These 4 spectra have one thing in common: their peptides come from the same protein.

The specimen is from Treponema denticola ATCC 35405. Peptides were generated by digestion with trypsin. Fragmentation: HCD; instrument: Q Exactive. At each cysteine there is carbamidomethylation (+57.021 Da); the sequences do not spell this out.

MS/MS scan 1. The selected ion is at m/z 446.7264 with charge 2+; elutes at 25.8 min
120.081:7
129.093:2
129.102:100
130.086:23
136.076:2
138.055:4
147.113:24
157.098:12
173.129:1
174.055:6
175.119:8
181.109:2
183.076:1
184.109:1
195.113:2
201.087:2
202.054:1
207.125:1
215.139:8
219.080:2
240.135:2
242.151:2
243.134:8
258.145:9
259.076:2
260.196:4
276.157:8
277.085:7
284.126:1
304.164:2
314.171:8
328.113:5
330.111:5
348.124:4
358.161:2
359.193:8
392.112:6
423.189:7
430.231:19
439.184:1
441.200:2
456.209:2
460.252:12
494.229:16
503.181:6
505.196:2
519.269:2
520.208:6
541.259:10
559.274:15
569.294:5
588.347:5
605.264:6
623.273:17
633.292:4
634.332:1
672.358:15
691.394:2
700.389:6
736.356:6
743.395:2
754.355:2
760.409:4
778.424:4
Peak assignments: 129.10: a2+; 130.09: y1-NH3+; 147.11: y1+; 157.10: b2+; 183.08: EA-H2O internal; 201.09: EA internal; 215.14: IE-CO internal; 219.08: AM[Oxidation] internal; 243.13: IE internal; 258.15: y2-H2O+; 259.08: M[Oxidation]E-H2O internal; 276.16: y2+; 277.09: M[Oxidation]E internal; 314.17: IEA internal; 330.11: EAM[Oxidation]-H2O internal; 348.12: EAM[Oxidation] internal; 359.19: y3-CH4SO+; 423.19: y3+; 430.23: y4-CH4SO+; 494.23: y4+; 559.27: y5-CH4SO+; 605.26: y5-H2O+; 623.27: y5+; 672.36: y6-CH4SO+; 736.36: y6+
Potential peptides:
1. GVIEAM[Oxidation]EK (very strong)

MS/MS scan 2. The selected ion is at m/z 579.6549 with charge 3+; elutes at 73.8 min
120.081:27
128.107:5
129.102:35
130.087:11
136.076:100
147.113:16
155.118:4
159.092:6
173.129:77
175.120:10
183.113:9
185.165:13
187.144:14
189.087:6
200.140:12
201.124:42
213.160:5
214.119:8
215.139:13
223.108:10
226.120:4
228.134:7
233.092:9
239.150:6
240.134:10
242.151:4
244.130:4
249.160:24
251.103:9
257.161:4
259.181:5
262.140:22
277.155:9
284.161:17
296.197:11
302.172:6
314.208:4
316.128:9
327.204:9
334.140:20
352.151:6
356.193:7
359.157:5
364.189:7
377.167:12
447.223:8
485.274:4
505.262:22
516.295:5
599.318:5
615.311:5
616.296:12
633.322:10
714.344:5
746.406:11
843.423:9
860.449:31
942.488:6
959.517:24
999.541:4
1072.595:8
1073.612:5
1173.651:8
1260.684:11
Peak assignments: 129.10: y1-H2O+; 130.09: y1-NH3+; 136.08: Y immonium; 147.11: y1+; 173.13: a2+; 183.11: b2-H2O+; 185.17: LV-CO internal; 187.14: TL-CO internal; 189.09: y3++; 200.14: NL-CO internal; 201.12: b2+; 213.16: LV internal; 214.12: VN internal; 215.14: TL internal; 223.11: YS-CO internal; 228.13: NL internal; 233.09: YS-H2O internal; 242.15: LQ internal; 244.13: y2-H2O+; 249.16: IY-CO internal; 251.10: YS internal; 257.16: QK internal; 262.14: y2+; 277.16: IY internal; 284.16: STL-H2O internal; 296.20: b3-H2O+; 302.17: STL internal; 314.21: b3+; 327.20: LVN internal; 334.14: YST-H2O internal; 352.15: YST internal; 356.19: NLQ internal; 359.16: y3-H2O+; 364.19: SIY internal; 377.17: y3+; 485.27: LQKD internal; 505.26: y4+; 615.31: y5-H2O+; 616.30: y5-NH3+; 633.32: y5+; 746.41: y6+; 843.42: y7-NH3+; 860.45: y7+; 942.49: y8-NH3+; 959.52: y8+; 1072.60: y9+; 1173.65: y10+; 1260.68: y11+
Potential peptides:
1. ISIYSTLVNLQKDDK (very strong)

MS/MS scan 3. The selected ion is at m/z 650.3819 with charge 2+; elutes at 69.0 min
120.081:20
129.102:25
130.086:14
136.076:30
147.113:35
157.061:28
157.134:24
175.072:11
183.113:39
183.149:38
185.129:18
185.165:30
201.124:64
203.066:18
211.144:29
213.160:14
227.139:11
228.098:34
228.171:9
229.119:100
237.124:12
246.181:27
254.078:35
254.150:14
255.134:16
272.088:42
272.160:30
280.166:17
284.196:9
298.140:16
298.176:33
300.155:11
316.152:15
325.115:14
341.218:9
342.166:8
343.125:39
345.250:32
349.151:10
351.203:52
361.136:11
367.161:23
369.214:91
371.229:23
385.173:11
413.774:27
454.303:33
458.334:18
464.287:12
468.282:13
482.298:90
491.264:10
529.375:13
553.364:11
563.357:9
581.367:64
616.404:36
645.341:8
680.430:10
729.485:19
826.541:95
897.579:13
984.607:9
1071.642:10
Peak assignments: 129.10: y1-H2O+; 130.09: y1-NH3+; 147.11: y1+; 201.12: a2+; 228.17: y2-H2O+; 229.12: b2+; 246.18: y2+; 254.15: LSA-H2O internal; 272.16: LSA internal; 280.17: PLS-H2O internal; 284.20: AIV internal; 298.14: b3-H2O+; 298.18: PLS internal; 316.15: b3+; 345.25: y3+; 361.14: DSSA internal; 369.21: SAPL internal; 371.23: SAIV internal; 385.17: b4-H2O+; 413.77: y8++; 458.33: y4+; 482.30: PLSAI internal; 529.38: y5+; 581.37: PLSAIV internal; 616.40: y6+; 729.49: y7+; 826.54: y8+; 897.58: y9+; 984.61: y10+; 1071.64: y11+
Potential peptides:
1. LDSSAPLSAIVVK (very strong)

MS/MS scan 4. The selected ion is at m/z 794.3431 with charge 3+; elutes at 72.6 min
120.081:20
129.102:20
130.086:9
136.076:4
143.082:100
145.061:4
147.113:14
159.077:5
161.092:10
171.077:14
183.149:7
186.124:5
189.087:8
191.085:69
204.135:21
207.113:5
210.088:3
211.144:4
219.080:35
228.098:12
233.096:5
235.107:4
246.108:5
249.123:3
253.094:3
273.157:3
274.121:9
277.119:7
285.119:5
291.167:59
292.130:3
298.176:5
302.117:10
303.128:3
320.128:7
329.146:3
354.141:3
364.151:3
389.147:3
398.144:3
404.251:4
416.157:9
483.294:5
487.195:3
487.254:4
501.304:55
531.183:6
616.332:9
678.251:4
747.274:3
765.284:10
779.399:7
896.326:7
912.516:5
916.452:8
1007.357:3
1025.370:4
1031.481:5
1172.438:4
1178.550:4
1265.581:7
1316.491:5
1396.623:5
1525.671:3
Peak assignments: 120.08: F immonium; 129.10: y1-H2O+; 130.09: y1-NH3+; 136.08: Y immonium; 145.06: SG internal; 147.11: y1+; 159.08: GT internal; 161.09: TS-CO internal; 171.08: TS-H2O internal; 183.15: PI-CO internal; 186.12: y2-H2O+; 189.09: TS internal; 191.09: a2+; 204.14: y2+; 207.11: SF-CO internal; 211.14: PI internal; 219.08: b2+; 228.10: TSG-H2O internal; 233.10: MT internal; 235.11: SF internal; 246.11: TSG internal; 249.12: FE-CO internal; 253.09: DH internal; 273.16: y3-H2O+; 277.12: FE internal; 291.17: y3+; 292.13: a3+; 298.18: PIS internal; 302.12: b3-H2O+; 303.13: SGTG internal; 320.13: b3+; 364.15: SFE internal; 389.15: b4-H2O+; 404.25: y4+; 416.16: DHY internal; 483.29: y5-H2O+; 487.20: SFDH internal; 501.30: y5+; 531.18: DHYD internal; 616.33: y6+; 779.40: y7+; 916.45: y8+; 1031.48: y9+; 1178.55: y10+; 1265.58: y11+; 1396.62: y12+; 1525.67: y13+
Potential peptides:
1. SMTSGTGSFEMSFDHYDPISGK (very strong)

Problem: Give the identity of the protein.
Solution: Elongation factor G (TDE_0947, Q73P52).

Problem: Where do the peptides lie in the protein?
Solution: ISIYSTLVNLQKDDK (59-73), LDSSAPLSAIVVK (295-307), GVIEAMEK (536-543), SMTSGTGSFEMSFDHYDPISGK (653-674).

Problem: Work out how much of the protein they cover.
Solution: Sequence coverage is 8% (58 of 692 residues).